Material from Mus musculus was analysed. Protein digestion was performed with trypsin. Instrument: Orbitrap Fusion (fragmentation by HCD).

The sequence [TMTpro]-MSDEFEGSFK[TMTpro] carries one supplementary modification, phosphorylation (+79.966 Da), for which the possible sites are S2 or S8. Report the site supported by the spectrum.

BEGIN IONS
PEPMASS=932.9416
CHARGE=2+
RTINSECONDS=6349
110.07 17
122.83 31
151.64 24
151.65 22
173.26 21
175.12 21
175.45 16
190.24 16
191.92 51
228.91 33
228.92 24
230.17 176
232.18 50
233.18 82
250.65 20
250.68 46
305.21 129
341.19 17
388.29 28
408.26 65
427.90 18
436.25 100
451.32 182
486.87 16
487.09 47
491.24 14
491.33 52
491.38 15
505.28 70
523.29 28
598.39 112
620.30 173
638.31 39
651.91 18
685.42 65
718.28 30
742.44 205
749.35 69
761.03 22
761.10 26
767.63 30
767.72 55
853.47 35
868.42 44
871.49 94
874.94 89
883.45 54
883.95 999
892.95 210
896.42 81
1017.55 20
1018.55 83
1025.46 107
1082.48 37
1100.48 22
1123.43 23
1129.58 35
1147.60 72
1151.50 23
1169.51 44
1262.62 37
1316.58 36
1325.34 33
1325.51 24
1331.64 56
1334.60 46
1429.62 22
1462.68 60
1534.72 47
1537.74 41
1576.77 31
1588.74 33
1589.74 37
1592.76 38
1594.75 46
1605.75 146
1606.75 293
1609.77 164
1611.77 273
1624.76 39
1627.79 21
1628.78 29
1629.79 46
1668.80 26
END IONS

Result: site S2, [TMTpro]-MS[Phospho]DEFEGSFK[TMTpro]. Looking at y4 at 742.44, y5 at 871.49 and y6 at 1018.55, the match is with S2, not with S8.

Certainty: 0.99
Identified fragments:
305.21: whole tag
408.26: a1
436.25: b1
451.32: y1
505.28: b2-H3PO4
598.39: y2
620.30: b3-H3PO4
685.42: y3
718.28: b3
742.44: y4
749.35: b4-H3PO4
853.47: y5-H2O
871.49: y5
883.95: precursor-H3PO4 2+
896.42: b5-H3PO4
1018.55: y6
1025.46: b6-H3PO4
1082.48: b7-H3PO4
1123.43: b6
1129.58: y7-H2O
1147.60: y7
1169.51: b8-H3PO4
1262.62: y8
1316.58: b9-H3PO4
1331.64: y9-H3PO4
1429.62: y9